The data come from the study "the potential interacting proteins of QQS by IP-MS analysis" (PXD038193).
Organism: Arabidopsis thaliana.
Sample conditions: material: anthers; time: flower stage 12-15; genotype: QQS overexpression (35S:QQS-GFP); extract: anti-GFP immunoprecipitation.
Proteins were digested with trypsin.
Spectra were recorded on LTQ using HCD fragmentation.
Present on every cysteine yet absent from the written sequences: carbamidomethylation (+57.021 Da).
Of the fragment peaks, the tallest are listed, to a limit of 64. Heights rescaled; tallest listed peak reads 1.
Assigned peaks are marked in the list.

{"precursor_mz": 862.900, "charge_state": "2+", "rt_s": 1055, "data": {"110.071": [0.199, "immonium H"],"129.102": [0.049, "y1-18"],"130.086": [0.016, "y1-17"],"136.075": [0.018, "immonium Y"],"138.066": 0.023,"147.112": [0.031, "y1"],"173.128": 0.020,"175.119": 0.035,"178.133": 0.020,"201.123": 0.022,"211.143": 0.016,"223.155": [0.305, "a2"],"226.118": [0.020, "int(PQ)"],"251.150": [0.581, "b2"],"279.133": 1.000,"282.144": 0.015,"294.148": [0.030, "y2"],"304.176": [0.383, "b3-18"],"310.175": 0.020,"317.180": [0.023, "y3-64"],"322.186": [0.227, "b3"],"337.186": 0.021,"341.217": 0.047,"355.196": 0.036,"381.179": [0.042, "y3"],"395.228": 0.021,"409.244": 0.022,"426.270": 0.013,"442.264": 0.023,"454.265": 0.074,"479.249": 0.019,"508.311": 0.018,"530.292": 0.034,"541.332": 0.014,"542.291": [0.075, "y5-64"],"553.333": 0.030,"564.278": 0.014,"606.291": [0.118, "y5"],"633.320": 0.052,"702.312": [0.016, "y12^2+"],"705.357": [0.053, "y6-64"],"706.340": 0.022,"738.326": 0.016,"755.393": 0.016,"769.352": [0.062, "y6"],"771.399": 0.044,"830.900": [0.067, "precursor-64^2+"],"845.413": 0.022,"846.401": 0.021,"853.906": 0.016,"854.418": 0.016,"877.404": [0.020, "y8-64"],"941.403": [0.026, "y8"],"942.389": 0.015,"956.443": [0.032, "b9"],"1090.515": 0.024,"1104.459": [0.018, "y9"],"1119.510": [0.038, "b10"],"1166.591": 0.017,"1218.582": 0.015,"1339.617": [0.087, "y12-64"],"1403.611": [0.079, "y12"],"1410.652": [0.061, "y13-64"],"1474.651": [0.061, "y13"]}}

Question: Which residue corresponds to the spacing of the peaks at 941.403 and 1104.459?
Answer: Spacing 163.056 -> tyrosine (Y), residue mass 163.063.

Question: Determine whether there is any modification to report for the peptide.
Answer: Yes - oxidation on M14.

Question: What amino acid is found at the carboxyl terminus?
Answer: Lysine [K].

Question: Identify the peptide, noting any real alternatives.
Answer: HLAPTTYGDYPQSM(+15.99)K
Certainty: high

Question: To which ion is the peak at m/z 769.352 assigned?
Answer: At m/z 769.352: y6, corresponding to the last 6 residues (YPQSMK), charge 1+.

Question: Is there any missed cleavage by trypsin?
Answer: No site was missed.

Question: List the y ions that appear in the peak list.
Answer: y1, y2, y3, y5, y6, y8, y9, y12 and y13.

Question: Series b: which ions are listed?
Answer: b2, b3, b9 and b10.